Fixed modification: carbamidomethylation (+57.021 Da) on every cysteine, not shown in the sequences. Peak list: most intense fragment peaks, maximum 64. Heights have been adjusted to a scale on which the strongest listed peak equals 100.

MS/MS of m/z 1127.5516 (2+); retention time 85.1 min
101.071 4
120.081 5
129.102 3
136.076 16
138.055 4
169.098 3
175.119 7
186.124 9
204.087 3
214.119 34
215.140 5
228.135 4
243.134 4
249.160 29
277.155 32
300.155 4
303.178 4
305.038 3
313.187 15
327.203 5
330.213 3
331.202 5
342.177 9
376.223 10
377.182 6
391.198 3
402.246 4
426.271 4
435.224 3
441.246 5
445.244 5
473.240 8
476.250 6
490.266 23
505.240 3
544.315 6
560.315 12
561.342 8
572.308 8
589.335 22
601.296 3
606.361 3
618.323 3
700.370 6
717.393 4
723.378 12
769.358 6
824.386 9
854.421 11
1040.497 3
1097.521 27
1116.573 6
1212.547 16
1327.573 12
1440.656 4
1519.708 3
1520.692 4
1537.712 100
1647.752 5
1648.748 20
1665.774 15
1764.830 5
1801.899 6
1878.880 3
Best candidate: YIVNVQPIDDGWMYGTVQR
ID confidence: very strong, 99%
Chemical formula: C102H152N26O30S; Precursor mass error: -0.1 ppm; Share of listed intensity explained: 85%; Cleavages seen: 16 of 18; From protein: Nebulette (NEBL, O76041); Taxon: Homo sapiens
Assignments:
1537.712 y13
214.119 internal VN
277.155 b2
249.160 a2
1097.521 y9
490.266 b4
589.335 b5
1648.748 y14-NH3
136.076 imm. Y
1212.547 y10
1665.774 y14
313.187 internal VNV
560.315 y5
723.378 y6
1327.573 y11
854.421 y7
376.223 b3
342.177 internal NVQ
824.386 y14-H2O^2
186.124 internal VN-CO
572.308 b5-NH3
561.342 a5
473.240 b4-NH3
175.119 y1
700.370 b6-NH3
769.358 y13^2
327.203 internal IVN
1764.830 y15
441.246 internal VNVQ
1647.752 y14-H2O
303.178 y2
717.393 b6
426.271 internal IVNV
228.135 internal VQ
1520.692 y13-NH3
402.246 y3
1440.656 y12
101.071 imm. Q
1878.880 y16
1519.708 y13-H2O
1040.497 y8

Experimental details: Sample from Homo sapiens. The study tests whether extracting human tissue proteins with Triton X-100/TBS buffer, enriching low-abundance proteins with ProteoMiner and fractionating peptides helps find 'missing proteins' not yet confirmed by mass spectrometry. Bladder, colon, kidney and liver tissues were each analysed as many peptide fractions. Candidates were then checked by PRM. Sample details: material: kidney tissue; method: LC-MS/MS, Q Exactive HF. The peptide ions were fragmented by HCD.